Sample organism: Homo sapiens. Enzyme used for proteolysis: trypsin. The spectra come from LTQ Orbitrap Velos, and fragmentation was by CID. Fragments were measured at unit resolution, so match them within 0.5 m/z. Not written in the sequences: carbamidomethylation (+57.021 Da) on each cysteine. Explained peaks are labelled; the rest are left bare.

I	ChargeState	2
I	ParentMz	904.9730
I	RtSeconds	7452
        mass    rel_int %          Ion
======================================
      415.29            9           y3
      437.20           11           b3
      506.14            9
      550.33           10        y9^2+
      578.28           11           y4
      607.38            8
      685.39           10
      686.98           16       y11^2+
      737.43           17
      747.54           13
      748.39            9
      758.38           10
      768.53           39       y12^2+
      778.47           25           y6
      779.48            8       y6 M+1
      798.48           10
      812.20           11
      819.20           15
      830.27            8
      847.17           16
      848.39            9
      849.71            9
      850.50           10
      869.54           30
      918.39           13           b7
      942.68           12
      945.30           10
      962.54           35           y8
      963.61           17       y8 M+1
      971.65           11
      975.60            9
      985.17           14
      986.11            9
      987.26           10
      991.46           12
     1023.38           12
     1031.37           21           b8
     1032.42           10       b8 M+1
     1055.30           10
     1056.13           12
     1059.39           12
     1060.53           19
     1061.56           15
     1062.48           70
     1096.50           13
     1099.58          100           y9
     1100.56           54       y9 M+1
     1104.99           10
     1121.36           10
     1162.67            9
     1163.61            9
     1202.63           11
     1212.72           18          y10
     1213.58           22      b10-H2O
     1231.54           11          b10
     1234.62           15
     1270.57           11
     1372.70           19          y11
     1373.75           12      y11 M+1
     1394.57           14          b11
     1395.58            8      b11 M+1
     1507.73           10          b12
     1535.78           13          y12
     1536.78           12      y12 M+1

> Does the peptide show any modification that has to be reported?
Yes, it bears a heavy SILAC label on K14.

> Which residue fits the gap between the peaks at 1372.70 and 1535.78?
Observed difference: 163.08. Matching residue: tyrosine (Y). Residue mass: 163.06.

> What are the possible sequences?
CIYCIHALSLYLFK[+8.0142]
Reliability: 0.99
Competing matches: -

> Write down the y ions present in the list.
y3, y4, y6, y8, y9, y10, y11 and y12.